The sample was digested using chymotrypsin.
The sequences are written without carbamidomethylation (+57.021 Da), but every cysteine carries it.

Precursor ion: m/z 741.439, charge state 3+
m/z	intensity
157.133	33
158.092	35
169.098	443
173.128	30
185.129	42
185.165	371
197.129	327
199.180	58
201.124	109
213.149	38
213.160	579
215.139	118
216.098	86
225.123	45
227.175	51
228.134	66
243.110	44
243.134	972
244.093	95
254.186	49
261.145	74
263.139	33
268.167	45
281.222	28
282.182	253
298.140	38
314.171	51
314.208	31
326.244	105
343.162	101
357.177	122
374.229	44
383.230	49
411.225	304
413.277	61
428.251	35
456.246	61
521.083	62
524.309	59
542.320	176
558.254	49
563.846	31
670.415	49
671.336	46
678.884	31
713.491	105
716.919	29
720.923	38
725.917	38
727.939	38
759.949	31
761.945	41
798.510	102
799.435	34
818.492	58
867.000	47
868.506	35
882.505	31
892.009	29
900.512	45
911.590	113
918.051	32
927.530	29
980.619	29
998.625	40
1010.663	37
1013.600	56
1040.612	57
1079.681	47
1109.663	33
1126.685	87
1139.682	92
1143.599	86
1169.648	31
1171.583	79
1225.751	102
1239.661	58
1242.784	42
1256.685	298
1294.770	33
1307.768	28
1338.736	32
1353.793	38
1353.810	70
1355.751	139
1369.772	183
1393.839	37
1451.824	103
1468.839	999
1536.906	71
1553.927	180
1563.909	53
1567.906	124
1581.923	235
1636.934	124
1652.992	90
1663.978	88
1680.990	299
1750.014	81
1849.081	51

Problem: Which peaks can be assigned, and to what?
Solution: 261.15 [y(2)] | 374.23 [y(3)] | 213.16 [b(2)] | 326.24 [b(3)] | 413.28 [b(4)] | 542.32 [b(5)] | 670.42 [b(6)] | 798.51 [b(7)] | 911.59 [b(8)] | 998.63 [b(9)] | 1126.69 [b(10)] | 563.85 [b(10)(2+)] | 1225.75 [b(11)] | 1353.81 [b(12)] | 1468.84 [b(13)] | 1581.92 [b(14)] | 1680.99 [b(15)] | 1849.08 [b(17)] | 243.13 [y(2)-H2O] | 524.31 [b(5)-H2O] | 980.62 [b(9)-H2O] | 1109.66 [b(10)-NH3] | 1451.82 [b(13)-NH3] | 725.92 [b(13)-H2O(2+)] | 1563.91 [b(14)-H2O] | 1663.98 [b(15)-NH3] | 185.17 [a(2)] | 1553.93 [a(14)] | 1652.99 [a(15)] | 157.13 [int AL-CO] | 169.10 [int PA] | 173.13 [int LS-CO] | 185.13 [int AL] | 197.13 [int VP] | 199.18 [int LL-CO] | 201.12 [int LS] | 216.10 [int SQ] | 227.18 [int LL] | 228.13 [int QV] | 244.09 [int QD] | 268.17 [int VPA] | 282.18 [int PAL] | 314.17 [int ALE] | 314.21 [int LLS] | 343.16 [int VQD] | 357.18 [int QDI] | 411.23 [int PALE] | 428.25 [int ISQV] | 456.25 [int VQDI]

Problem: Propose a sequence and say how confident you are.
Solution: VLLSEKKISQVQDIVPALEL, 99%